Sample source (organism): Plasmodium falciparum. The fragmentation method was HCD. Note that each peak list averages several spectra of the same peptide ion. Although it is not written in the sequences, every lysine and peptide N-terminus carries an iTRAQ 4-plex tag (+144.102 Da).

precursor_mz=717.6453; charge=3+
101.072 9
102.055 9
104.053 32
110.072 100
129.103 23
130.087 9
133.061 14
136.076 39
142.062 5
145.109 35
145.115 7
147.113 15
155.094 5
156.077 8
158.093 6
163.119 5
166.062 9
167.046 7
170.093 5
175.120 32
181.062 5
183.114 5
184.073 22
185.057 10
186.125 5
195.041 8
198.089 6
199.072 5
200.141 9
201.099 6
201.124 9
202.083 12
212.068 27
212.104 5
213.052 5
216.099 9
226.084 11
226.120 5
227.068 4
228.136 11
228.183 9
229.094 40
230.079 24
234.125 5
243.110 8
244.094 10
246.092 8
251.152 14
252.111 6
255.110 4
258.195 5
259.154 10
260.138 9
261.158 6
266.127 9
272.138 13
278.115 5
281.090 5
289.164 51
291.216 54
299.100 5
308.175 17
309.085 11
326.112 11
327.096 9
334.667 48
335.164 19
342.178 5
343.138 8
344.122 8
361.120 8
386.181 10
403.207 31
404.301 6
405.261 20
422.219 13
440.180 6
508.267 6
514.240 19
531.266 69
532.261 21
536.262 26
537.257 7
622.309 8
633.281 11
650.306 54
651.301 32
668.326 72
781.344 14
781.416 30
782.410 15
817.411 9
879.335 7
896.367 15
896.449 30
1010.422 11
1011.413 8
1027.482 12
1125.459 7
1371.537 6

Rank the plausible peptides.
YNNNMDNNMDIHQNNR [very strong, 99%]

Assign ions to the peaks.
- 101.07: immonium Q
- 104.05: immonium M
- 110.07: immonium H
- 136.08: immonium Y
- 145.11: intact tag
- 158.09: y1-NH3
- 175.12: y1
- 201.10: internal NN-CO
- 202.08: internal DN-CO
- 229.09: internal NN
- 230.08: internal DN
- 243.11: internal QN
- 246.09: internal NM
- 251.15: internal IH
- 266.13: internal HQ
- 272.14: y2-NH3
- 289.16: y2
- 308.18: b1
- 334.67: y5²⁺
- 335.16: y5²⁺ 13C
- 343.14: internal NNN
- 344.12: internal DNN
- 361.12: internal NMD
- 386.18: y3-NH3
- 403.21: y3
- 422.22: b2
- 508.27: a3
- 514.24: y8²⁺
- 531.27: y4
- 532.26: y4 13C
- 536.26: b3
- 537.26: b3 13C
- 622.31: a4
- 633.28: b4-NH3
- 650.31: b4
- 651.30: y5-NH3
- 668.33: y5
- 781.34: b5
- 781.42: y6
- 782.41: y6 13C
- 879.34: b6-NH3
- 896.37: b6
- 896.45: y7
- 1010.42: b7
- 1011.41: b7 13C
- 1027.48: y8

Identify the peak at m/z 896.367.
The peak at m/z 896.367 comes from b6, that is, the first 6 residues (YNNNMD), charge 1+.